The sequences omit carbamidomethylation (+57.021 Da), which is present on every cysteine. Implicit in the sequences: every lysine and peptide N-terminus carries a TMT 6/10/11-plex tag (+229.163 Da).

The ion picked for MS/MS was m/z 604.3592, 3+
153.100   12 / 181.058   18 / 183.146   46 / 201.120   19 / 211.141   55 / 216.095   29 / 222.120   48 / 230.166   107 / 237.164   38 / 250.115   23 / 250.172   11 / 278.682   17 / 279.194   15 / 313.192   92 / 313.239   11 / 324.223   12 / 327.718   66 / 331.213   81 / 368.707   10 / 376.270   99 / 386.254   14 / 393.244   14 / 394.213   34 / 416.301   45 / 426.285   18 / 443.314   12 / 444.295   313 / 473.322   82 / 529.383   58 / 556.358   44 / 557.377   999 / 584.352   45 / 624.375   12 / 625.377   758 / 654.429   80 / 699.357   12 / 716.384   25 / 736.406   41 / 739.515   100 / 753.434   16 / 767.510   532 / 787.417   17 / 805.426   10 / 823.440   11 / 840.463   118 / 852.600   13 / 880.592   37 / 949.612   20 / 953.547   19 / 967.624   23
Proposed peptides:
1. TIIPLISQCT(-18.01)PK (probable, 90%)
Calculated mass: 1810.0792 Da
Precursor error: -12.9 ppm
Explained intensity: 67%
Organism: Mus musculus
Peak annotations:
| m/z | ion |
|---|---|
| 557.377 | b3+ |
| 767.510 | b5+ |
| 444.295 | b2+ |
| 230.166 | intact tag |
| 739.515 | a5+ |
| 376.270 | y1+ |
| 473.322 | y2+ |
| 331.213 | b1+ |
| 654.429 | b4+ |
| 529.383 | a3+ |
| 211.141 | int(IP) |
| 183.146 | int(IP-CO) |
| 416.301 | a2+ |
| 556.358 | y3+ |
| 237.164 | y2++ |
| 880.592 | b6+ |
| 216.095 | int(SQ) |
| 716.384 | y4+ |
| 967.624 | b7+ |
| 949.612 | b7-H2O+ |
| 201.120 | int(IS) |
| 426.285 | b2-H2O+ |
| 278.682 | y3++ |
| 852.600 | a6+ |
| 324.223 | int(IIP) |
| 699.357 | y4-NH3+ |

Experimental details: Derived from Mus musculus. Experimental condition: run type: fraction series; material: striatum; mixed conditions: vehicle + L-dopa and sitagliptin + L-dopa; fraction: fraction 07. Digestion enzyme: trypsin. Fragmentation by HCD; spectra measured on Orbitrap Exploris 240.